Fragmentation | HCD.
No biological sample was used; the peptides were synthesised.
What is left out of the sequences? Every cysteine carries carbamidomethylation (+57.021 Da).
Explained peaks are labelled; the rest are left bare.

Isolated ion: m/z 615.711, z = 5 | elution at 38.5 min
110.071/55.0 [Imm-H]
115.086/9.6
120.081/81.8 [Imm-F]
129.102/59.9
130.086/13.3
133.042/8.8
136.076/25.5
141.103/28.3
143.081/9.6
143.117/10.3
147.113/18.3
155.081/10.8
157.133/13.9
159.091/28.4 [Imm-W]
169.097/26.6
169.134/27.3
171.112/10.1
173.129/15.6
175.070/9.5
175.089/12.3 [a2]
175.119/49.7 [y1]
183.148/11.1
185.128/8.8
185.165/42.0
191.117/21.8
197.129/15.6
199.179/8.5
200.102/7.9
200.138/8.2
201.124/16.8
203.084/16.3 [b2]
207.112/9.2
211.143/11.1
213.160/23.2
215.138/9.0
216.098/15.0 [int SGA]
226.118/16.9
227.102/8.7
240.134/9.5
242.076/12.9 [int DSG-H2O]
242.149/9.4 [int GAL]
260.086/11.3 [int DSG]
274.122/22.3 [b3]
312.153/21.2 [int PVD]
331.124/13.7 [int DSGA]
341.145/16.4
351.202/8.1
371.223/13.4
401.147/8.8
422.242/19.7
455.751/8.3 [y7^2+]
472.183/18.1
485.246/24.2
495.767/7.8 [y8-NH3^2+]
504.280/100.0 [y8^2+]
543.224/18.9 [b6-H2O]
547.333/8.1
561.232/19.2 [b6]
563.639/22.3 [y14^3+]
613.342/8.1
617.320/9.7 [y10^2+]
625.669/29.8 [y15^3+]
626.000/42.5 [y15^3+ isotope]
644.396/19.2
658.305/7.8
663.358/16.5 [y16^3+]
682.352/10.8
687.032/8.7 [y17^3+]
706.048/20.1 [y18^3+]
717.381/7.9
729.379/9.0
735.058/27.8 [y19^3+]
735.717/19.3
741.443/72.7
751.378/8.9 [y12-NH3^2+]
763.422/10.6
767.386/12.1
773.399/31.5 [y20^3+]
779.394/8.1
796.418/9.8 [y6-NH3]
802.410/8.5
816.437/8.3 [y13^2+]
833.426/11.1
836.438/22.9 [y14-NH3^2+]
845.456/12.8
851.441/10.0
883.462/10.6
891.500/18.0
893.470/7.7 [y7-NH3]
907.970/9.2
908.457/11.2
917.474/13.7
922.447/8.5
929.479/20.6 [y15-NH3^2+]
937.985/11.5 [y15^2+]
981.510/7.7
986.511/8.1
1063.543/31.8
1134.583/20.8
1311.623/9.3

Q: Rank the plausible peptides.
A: MAAASEPVDSGALWGLERPEPPPTRFHR (very strong, 99%)

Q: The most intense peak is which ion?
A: The peak at m/z 504.280 is y8^2+: the last 8 residues (PPPTRFHR), charge 2+.

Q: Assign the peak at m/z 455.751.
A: m/z 455.751 represents y7^2+, namely the last 7 residues (PPTRFHR), charge 2+.

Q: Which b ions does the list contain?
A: b2, b3 and b6.